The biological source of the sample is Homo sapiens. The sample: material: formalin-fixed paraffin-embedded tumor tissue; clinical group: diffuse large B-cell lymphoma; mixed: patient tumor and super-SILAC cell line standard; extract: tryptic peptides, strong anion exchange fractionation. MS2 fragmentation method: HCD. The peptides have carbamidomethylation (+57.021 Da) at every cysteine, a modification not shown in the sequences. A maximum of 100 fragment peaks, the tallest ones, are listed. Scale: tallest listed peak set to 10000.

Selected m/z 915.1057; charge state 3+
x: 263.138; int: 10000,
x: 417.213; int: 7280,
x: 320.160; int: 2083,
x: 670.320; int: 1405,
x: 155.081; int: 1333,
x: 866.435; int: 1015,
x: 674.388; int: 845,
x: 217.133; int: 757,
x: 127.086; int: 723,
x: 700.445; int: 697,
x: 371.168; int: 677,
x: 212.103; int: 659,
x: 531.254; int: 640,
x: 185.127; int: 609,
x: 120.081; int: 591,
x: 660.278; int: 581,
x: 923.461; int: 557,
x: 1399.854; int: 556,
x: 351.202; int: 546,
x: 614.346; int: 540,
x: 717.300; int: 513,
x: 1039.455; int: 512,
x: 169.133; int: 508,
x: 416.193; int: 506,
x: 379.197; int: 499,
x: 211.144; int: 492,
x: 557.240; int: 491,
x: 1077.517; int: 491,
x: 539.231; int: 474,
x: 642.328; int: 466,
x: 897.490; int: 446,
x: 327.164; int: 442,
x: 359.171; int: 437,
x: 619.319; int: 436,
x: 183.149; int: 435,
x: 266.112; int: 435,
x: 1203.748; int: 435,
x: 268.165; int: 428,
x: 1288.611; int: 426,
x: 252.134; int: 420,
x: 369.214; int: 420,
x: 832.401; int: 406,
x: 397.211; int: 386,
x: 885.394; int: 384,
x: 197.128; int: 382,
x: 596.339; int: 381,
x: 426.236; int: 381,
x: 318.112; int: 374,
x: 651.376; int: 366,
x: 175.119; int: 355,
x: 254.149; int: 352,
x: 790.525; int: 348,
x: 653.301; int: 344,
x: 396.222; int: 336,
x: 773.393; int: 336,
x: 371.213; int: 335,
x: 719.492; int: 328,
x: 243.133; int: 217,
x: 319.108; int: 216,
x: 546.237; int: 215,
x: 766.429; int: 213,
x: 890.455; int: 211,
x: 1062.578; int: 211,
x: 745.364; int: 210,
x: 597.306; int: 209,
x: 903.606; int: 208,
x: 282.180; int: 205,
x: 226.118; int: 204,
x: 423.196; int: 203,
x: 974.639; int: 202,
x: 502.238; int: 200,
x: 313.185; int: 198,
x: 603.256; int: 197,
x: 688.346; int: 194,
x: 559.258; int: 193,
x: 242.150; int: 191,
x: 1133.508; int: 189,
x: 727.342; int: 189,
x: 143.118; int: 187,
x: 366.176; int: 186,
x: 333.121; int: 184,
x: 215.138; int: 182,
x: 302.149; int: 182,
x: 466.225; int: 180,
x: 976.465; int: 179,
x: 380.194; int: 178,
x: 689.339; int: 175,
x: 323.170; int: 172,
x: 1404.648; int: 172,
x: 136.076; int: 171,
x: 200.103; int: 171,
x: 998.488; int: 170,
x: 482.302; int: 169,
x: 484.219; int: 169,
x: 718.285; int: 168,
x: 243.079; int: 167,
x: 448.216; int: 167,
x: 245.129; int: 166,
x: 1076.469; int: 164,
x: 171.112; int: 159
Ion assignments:
y2: 263.14
y3: 320.16
y4: 417.21
y5: 531.25
y8: 832.40
y10: 1076.47
y11: 1133.51
b2: 243.13
b4: 397.21
b6: 670.32
b8: 866.44
b9: 923.46
b14: 1288.61
y2-H2O: 245.13
y3-H2O: 302.15
b4-H2O: 379.20
a2: 215.14
a4: 369.21
a6: 642.33
internal GP-CO: 127.09
internal GP: 155.08
internal PV-CO: 169.13
internal PL-CO: 183.15
internal PV: 197.13
internal PL: 211.14
internal NP: 212.10
internal GPA: 226.12
internal PGP: 252.13
internal PVG: 254.15
internal GPL: 268.17
internal PGPA: 323.17
internal PVGP: 351.20
internal PFN: 359.17
internal NPGP: 366.18
internal PGPAG: 380.19
internal GPFN: 416.19
internal PM(+15.99)GPF: 546.24
internal PM(+15.99)GPFN: 660.28
Imm-F: 120.08
Leading candidate: IEGPLCPVGPGPGGPGPAGPM(+15.99)GPFNPGPF, probability 90%
Explained intensity: 65%
Bonds covered: 13 of 28
Source protein: Far upstream element-binding protein 2 (KHSRP, Q92945)
Protein positions: 495-523
Species: Homo sapiens
Order not shown by the fragments: I1-E2, G3-P4, L5-C6, P7-V8, P10-G14, P15-A18, P20-M21, G22-F24, P28-F29